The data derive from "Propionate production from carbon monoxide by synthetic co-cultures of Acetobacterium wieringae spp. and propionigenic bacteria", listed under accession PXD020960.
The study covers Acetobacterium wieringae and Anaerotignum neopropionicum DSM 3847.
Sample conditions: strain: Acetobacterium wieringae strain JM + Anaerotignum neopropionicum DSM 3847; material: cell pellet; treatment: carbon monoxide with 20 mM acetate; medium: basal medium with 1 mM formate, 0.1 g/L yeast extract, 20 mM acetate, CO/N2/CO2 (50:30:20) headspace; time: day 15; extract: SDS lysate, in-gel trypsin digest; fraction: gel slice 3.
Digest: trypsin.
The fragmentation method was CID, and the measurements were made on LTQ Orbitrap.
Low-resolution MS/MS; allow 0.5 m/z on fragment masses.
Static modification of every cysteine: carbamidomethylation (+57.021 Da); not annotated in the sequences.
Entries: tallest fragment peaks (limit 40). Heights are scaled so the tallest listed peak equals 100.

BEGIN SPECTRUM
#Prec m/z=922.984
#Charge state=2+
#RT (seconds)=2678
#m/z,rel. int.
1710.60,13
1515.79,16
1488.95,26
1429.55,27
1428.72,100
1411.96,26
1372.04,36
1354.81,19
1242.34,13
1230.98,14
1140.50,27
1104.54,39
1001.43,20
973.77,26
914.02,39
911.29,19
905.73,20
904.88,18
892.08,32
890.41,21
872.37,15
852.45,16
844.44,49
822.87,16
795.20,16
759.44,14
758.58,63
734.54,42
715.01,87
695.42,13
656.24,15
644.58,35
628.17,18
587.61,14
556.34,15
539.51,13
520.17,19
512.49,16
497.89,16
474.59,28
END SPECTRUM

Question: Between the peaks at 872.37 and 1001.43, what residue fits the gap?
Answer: The observed gap, 129.06, agrees with the residue mass of glutamate (E), 129.04.

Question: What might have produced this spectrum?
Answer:
1. VTESPGGLMESLGLAGAGAK (90%)

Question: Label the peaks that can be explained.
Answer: 1428.72 (y16) | 715.01 (y16(2+)) | 758.58 (y17(2+)) | 844.44 (y10) | 914.02 (parent-H2O(2+)) | 1104.54 (y12) | 644.58 (y8) | 1429.55 (y16 13C) | 1001.43 (b10) | 628.17 (b7) | 822.87 (y18(2+)) | 1515.79 (y17) | 872.37 (b9) | 587.61 (y7)

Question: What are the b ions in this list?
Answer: b7, b9 and b10.

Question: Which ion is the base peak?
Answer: The peak at m/z 1428.72 is y16: the last 16 residues (PGGLMESLGLAGAGAK), charge 1+.

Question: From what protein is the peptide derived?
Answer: Flagellar hook-associated protein 2 (FXB42_08965, A0A5D0WPJ0, Acetobacterium wieringae), residues 339 to 358.